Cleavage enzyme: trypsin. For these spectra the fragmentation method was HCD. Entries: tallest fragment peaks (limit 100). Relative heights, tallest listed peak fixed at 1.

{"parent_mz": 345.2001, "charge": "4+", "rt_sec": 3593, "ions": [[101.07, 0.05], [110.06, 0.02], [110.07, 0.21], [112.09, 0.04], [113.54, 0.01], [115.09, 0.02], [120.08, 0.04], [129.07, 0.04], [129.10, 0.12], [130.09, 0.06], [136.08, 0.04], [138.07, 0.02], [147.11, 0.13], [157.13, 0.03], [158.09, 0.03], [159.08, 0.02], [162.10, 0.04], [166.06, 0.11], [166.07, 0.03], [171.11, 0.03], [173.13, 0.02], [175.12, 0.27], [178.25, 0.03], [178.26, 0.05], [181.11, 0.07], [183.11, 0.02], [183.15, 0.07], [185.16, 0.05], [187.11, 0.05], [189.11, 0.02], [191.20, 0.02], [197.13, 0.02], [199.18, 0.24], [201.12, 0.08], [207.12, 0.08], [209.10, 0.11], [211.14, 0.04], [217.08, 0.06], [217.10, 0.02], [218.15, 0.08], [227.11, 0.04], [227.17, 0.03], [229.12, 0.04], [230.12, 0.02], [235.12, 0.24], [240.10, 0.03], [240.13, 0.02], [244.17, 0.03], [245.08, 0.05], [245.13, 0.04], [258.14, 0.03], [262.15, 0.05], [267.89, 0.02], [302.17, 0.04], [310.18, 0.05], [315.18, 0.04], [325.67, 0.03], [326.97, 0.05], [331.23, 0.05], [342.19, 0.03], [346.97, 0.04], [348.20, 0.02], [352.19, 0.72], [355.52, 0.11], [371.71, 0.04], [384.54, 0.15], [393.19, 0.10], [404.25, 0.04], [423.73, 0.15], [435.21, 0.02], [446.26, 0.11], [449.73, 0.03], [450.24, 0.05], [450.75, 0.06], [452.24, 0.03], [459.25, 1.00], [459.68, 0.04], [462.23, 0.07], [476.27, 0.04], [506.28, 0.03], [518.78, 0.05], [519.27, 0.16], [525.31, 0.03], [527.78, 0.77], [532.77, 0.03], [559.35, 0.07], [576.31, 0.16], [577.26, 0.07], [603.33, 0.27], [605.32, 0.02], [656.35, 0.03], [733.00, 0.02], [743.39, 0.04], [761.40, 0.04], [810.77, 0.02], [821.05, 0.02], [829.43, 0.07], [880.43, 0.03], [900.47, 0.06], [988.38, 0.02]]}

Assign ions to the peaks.
| m/z | ion |
|---|---|
| 110.07 | Imm-H |
| 112.09 | Imm-R-NH3 |
| 158.09 | y1-NH3 |
| 159.08 | internal AS |
| 175.12 | y1 |
| 181.11 | internal HA-CO |
| 183.15 | internal LP-CO |
| 199.18 | a2 |
| 207.12 | internal PH-CO |
| 209.10 | internal HA |
| 211.14 | internal LP |
| 227.17 | b2 |
| 235.12 | internal PH |
| 245.13 | y2-NH3 |
| 262.15 | y2 |
| 302.17 | y5(2+) |
| 310.18 | b6(2+) |
| 315.18 | internal ASR |
| 352.19 | y9(3+) |
| 371.71 | y6-NH3(2+) |
| 384.54 | y10(3+) |
| 393.19 | y3 |
| 423.73 | y7(2+) |
| 450.24 | y8-H2O(2+) |
| 450.75 | y8-H2O(2+) isotope |
| 452.24 | internal HASR |
| 459.25 | y8(2+) |
| 506.28 | y4 |
| 518.78 | y9-H2O(2+) |
| 519.27 | y9-NH3(2+) |
| 527.78 | y9(2+) |
| 576.31 | y10(2+) |
| 603.33 | y5 |
| 829.43 | y7-NH3 |
| 900.47 | y8-NH3 |

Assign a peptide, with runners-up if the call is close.
LLPHASRPIMSR, probability 99%

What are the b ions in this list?
b2 and b6.

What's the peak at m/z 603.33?
The peak at m/z 603.33 is assigned to y5, which represents the last 5 residues (PIMSR), charge 1+.

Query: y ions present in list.
y1, y2, y3, y4, y5, y7, y8, y9 and y10.

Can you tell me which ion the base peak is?
m/z 459.25 corresponds to y8(2+), i.e. the last 8 residues (ASRPIMSR), charge 2+.